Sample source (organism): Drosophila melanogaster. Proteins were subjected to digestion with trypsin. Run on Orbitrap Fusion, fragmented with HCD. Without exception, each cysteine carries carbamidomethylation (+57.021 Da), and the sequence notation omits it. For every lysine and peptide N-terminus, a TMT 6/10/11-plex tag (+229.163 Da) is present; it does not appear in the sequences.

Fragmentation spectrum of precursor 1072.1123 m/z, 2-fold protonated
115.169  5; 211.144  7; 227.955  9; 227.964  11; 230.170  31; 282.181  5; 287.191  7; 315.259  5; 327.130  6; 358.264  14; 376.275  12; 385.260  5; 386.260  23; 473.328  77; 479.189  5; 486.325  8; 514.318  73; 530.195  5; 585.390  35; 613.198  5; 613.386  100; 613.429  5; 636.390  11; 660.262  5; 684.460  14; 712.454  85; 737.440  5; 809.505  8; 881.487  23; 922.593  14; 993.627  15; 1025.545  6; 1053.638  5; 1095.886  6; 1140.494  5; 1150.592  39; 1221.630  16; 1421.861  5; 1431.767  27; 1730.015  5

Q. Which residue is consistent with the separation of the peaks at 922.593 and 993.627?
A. For a gap of 71.034, the match is alanine (A), with residue mass 71.037.

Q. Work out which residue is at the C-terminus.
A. Lysine, written K.

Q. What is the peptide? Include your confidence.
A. GVQVVPIAPGDGSTYPK
P(correct): 99%

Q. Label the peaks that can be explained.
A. int. PI at 211.144 | cleaved tag at 230.170 | int. PIA at 282.181 | b1 at 287.191 | int. PGDG at 327.130 | a2 at 358.264 | y1 at 376.275 | b2 at 386.260 | y2 at 473.328 | a3 at 486.325 | b3 at 514.318 | a4 at 585.390 | b4 at 613.386 | y3 at 636.390 | a5 at 684.460 | b5 at 712.454 | y4 at 737.440 | b6 at 809.505 | y6 at 881.487 | b7 at 922.593 | b8 at 993.627 | y9 at 1150.592 | y10 at 1221.630 | y12 at 1431.767

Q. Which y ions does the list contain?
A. y1, y2, y3, y4, y6, y9, y10 and y12.

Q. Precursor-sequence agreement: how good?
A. The calculated m/z comes out at 1072.1118, for an error of +0.5 ppm.

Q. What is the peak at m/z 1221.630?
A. m/z 1221.630 is due to y10, that is, the last 10 residues (APGDGSTYPK), charge 1+.